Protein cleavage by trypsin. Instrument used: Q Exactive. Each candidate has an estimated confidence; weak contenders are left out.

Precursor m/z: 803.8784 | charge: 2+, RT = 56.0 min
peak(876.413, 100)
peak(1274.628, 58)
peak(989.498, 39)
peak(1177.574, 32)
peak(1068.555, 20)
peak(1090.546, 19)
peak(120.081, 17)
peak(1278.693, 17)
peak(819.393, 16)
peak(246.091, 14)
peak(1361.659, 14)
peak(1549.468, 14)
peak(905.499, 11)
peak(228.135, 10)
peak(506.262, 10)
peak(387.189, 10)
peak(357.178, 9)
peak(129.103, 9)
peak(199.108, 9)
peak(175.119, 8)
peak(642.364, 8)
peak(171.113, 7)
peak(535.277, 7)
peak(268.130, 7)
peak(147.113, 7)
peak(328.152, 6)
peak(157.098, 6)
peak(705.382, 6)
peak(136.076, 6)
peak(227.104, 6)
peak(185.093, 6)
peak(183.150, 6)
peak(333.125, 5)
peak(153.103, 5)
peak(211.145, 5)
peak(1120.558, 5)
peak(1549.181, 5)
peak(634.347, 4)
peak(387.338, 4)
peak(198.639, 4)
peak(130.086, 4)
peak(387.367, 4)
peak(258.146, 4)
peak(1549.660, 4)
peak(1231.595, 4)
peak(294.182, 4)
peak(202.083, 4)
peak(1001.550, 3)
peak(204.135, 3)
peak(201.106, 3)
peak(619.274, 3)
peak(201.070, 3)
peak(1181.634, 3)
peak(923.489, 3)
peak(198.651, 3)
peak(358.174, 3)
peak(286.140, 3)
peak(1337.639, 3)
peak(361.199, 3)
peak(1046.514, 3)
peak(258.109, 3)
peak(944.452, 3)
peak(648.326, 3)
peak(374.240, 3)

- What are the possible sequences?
  1. MNSPSTLGGNWTWR: 0.99

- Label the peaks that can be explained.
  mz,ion
175.119,y1
361.199,y2
648.326,y4
819.393,y6
876.413,y7
989.498,y8
1090.546,y9
1177.574,y10
1274.628,y11
1361.659,y12
246.091,b2
333.125,b3
157.098,int SP-CO
171.113,int LG
185.093,int SP
202.083,int NS
228.135,int LGG
268.130,int PST-H2O
286.140,int PST

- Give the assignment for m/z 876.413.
  The ion at m/z 876.413 is y7, corresponding to the last 7 residues (GGNWTWR), charge 1+.

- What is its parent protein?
  4-alpha-glucanotransferase (malQ, A0AAE6ITW5, Treponema phagedenis), residues 511 to 524.

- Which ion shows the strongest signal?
  The signal at m/z 876.413 is annotated y7: the last 7 residues (GGNWTWR), charge 1+.